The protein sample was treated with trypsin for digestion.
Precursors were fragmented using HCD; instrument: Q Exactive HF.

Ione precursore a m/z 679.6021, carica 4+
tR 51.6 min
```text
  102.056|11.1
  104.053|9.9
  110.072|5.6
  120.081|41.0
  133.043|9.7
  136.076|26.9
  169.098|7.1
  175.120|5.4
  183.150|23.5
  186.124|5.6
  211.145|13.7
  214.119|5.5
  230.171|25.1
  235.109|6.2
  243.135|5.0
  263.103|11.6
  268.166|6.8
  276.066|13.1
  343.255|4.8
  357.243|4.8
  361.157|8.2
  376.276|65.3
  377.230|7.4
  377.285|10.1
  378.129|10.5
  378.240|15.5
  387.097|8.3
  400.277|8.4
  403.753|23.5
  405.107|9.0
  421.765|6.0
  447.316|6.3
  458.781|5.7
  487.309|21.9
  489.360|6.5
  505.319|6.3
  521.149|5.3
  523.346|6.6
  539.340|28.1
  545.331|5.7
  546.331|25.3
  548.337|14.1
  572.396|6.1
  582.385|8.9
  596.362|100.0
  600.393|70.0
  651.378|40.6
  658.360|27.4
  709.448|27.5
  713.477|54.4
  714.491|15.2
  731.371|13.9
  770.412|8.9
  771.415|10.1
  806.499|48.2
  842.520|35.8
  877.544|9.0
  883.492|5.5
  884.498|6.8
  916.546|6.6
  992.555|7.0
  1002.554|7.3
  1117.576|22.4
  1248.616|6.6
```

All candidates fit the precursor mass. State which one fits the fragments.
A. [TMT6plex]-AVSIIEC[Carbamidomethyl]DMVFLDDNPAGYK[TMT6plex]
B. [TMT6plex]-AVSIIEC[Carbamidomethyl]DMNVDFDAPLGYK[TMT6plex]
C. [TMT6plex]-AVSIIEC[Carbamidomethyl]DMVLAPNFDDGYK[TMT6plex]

Answer: B
Matched ions (b and y): 11 for A, 16 for B and 11 for C.

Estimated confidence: 99%
Peak labels: 102.056 -> immonium E; 104.053 -> immonium M; 120.081 -> immonium F; 133.043 -> immonium C(cam); 136.076 -> immonium Y; 169.098 -> internal AP; 183.150 -> internal PL-CO; 186.124 -> internal NV-CO; 211.145 -> internal PL; 214.119 -> internal NV; 230.171 -> tag ion; 235.109 -> internal DF-CO; 243.135 -> internal IE; 263.103 -> internal DF; 268.166 -> internal PLG; 276.066 -> internal C[Carbamidomethyl]D; 376.276 -> y1; 378.129 -> internal DFD; 387.097 -> internal EC[Carbamidomethyl]D-H2O; 400.277 -> b2; 403.753 -> y5++; 405.107 -> internal EC[Carbamidomethyl]D; 487.309 -> b3; 521.149 -> internal C[Carbamidomethyl]DMN; 539.340 -> y2; 572.396 -> a4; 582.385 -> b4-H2O; 596.362 -> y3; 600.393 -> b4; 709.448 -> y4; 713.477 -> b5; 806.499 -> y5; 842.520 -> b6; 877.544 -> y6; 992.555 -> y7; 1002.554 -> b7; 1117.576 -> b8; 1248.616 -> b9